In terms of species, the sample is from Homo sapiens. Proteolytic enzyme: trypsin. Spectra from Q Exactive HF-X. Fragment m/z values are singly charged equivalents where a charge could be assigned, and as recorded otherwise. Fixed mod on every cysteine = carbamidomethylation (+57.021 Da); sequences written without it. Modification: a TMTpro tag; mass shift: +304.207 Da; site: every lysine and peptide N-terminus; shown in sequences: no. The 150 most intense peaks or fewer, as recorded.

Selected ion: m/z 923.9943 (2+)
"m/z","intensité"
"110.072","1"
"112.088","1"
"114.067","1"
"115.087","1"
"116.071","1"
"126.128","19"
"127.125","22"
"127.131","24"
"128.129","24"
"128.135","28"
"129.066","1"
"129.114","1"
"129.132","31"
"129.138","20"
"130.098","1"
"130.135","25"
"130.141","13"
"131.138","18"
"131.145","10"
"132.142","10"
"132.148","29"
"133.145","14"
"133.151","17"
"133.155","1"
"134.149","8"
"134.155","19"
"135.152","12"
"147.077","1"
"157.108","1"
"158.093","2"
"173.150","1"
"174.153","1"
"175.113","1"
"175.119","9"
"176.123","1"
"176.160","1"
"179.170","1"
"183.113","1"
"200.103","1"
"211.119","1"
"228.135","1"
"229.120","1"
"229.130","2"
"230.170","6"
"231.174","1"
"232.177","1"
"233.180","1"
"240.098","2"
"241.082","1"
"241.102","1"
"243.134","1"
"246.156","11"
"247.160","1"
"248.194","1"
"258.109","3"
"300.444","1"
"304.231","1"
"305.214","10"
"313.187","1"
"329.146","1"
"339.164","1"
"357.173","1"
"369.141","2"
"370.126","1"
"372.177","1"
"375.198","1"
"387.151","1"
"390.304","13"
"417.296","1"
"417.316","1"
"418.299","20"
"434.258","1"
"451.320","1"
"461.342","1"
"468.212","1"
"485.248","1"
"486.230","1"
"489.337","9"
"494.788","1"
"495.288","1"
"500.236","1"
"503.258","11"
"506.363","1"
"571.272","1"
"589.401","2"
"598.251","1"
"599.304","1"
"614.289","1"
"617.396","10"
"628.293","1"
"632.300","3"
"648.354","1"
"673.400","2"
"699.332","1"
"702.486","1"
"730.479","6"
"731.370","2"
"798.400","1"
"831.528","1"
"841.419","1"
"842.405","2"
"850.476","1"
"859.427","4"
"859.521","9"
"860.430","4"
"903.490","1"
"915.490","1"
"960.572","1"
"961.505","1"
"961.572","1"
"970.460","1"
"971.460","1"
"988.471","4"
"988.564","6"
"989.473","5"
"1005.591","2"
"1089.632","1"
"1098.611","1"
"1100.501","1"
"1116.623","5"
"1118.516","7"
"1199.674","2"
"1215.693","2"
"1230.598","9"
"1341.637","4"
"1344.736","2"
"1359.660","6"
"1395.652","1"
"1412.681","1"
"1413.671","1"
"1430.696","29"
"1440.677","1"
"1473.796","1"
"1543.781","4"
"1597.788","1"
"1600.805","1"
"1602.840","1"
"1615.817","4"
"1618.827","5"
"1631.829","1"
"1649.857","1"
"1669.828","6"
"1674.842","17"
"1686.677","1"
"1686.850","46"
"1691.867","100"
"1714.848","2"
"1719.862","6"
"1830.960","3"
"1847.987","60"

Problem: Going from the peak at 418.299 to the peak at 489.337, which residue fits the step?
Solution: The residue matching the gap of 71.038 is alanine (A), residue mass 71.037.

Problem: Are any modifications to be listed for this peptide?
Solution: None to report.

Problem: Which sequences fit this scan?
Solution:
1. IAQLEEQVEQEAR, 0.99

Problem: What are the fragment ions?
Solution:
Imm-R-NH3	112.088
reporter ion	126.128
reporter ion	127.125
reporter ion	127.131
reporter ion	128.129
reporter ion	128.135
Imm-R	129.114
reporter ion	129.132
reporter ion	129.138
reporter ion	130.135
reporter ion	130.141
reporter ion	131.138
reporter ion	131.145
reporter ion	132.142
reporter ion	132.148
reporter ion	133.145
reporter ion	133.151
reporter ion	133.155
reporter ion	134.149
reporter ion	134.155
reporter ion	135.152
y1-H2O	157.108
y1-NH3	158.093
y1	175.119
y1 isotope	176.123
y2-NH3	229.130
y2	246.156
y2 isotope	247.160
intact tag	305.214
int. AQL	313.187
int. QEA	329.146
int. EEQ-H2O	369.141
int. LEE	372.177
y3	375.198
int. EEQ	387.151
a1	390.304
b1	418.299
a2	461.342
y4-H2O	485.248
y4-NH3	486.230
b2	489.337
int. QLEE	500.236
y4	503.258
a3	589.401
y5-H2O	614.289
b3	617.396
y5	632.300
a4	702.486
b4	730.479
y6	731.370
a5	831.528
y7-H2O	841.419
y7-NH3	842.405
y7	859.427
b5	859.521
precursor-NH3^2	915.490
a6	960.572
a6 isotope	961.572
y8-H2O	970.460
y8-H2O isotope	971.460
y8	988.471
b6	988.564
b7-H2O	1098.611
b7	1116.623
b8	1215.693
y10	1230.598
y11-NH3	1341.637
b9	1344.736

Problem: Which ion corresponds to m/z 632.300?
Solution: Peak m/z 632.300 -> y5: the last 5 residues (EQEAR), charge 1+.

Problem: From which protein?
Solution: Myosin-11 (MYH11, P35749), residues 1823 to 1835.

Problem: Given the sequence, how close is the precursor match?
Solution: m/z calculated: 923.9951. Resulting error: -0.9 ppm.